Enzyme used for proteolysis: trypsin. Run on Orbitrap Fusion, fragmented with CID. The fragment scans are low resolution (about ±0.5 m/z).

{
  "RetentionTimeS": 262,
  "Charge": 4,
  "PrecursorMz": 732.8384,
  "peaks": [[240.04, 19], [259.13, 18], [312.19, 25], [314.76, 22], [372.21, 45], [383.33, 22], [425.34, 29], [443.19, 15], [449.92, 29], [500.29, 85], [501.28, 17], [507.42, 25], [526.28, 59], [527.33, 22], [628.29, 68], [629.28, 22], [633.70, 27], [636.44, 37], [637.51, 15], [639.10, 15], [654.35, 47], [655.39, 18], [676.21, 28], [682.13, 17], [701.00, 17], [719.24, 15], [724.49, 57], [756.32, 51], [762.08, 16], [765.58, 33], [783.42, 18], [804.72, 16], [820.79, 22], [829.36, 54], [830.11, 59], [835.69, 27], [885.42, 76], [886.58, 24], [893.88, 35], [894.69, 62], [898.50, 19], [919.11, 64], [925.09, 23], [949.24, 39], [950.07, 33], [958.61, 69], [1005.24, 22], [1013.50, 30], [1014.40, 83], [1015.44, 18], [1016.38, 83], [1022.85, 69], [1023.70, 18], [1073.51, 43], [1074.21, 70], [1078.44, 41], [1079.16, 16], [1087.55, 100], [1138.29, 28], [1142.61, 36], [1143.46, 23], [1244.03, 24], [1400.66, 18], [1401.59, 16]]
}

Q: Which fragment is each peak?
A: b(15)++ 1016.38 | b(14)++ 958.61 | b(21)+++ 919.11 | y(4) 526.28 | b(12)++ 829.36 | y(5) 654.35 | b(16)++ 1073.51 | y(10)++ 636.44 | y(9) 1142.61 | b(13)++ 893.88 | y(8) 1013.50 | y(3) 425.34 | y(7)++ 449.92 | b(17)++ 1138.29 | y(2) 312.19 | y(8)++ 507.42 | y(9) isotope 1143.46 | y(7) 898.50 | y(5) isotope 655.39 | y(6) 783.42 | y(11) 1400.66 | y(11)++ 701.00 | y(11) isotope 1401.59

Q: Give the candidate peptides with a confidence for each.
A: AAQQQEEQEEK(tmt)EEEDDEQTLHR - 0.99